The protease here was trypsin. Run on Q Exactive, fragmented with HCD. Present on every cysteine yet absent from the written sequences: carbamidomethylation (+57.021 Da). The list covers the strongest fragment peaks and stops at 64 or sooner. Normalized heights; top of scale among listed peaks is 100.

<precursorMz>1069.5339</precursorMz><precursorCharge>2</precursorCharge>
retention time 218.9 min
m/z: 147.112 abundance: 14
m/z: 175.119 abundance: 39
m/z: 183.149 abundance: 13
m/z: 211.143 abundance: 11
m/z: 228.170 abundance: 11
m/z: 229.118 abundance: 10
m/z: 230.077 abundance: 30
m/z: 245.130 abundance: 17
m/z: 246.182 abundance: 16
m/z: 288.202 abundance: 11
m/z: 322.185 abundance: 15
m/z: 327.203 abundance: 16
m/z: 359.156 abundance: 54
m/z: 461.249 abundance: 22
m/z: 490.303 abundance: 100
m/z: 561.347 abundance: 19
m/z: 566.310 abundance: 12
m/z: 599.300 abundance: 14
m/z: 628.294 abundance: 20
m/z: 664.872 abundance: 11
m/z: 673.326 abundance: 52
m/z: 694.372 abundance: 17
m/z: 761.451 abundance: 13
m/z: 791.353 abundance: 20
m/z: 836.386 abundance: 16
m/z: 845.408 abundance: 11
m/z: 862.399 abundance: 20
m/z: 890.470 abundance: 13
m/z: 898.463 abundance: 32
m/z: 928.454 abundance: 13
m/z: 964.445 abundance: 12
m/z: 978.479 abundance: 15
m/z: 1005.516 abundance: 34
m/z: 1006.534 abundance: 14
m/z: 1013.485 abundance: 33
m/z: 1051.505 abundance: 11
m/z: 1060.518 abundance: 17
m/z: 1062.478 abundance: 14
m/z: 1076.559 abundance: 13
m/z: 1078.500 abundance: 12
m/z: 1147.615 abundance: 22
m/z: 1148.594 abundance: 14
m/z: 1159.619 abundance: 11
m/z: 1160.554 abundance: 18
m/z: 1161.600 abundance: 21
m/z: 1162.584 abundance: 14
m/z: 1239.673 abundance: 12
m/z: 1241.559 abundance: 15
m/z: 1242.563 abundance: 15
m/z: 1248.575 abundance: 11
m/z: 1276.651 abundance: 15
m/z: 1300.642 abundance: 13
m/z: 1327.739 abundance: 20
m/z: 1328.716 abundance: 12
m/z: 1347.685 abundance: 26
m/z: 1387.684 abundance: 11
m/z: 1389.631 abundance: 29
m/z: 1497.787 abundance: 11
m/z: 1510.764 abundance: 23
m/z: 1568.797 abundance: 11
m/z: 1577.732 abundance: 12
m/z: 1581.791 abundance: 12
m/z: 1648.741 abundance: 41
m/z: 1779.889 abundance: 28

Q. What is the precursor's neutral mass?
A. A neutral mass of 2137.053 Da follows from (m/z − 1.00728) × 2.

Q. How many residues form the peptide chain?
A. Length: 19 residues.

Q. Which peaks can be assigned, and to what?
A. 147.112 (y1 +K); 246.182 (y2 +V); 490.303 (y4 +PF); 561.347 (y5 +A); 761.451 (y7 +SL); 1076.559 (y9 +WE); 1147.615 (y10 +A); 1276.651 (y11 +E); 1347.685 (y12 +A); 1510.764 (y13 +Y); 1581.791 (y14 +A); 1779.889 (y16 +PT); 359.156 (b3 +KDD); 628.294 (b6 +PTA); 791.353 (b7 +Y); 862.399 (b8 +A); 1062.478 (b10 +EA); 1248.575 (b11 +W); 1577.732 (b14 +ESL); 1648.741 (b15 +A); 228.170 (y2-H2O); 1060.518 (parent-H2O 2+); 245.130 (internal PF)

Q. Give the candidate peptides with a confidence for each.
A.
#1 KDDPTAYAEAWESLAPFVK (prob. 90%)

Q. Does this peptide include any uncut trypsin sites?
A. The number of missed sites is 1: after K1.

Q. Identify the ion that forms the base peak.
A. m/z 490.303 is identified as y4, representing the last 4 residues (PFVK), charge 1+.

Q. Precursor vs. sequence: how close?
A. Against the calculated m/z of 1069.5257, the error is +7.7 ppm.

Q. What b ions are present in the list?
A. b3, b6, b7, b8, b10, b11, b14 and b15.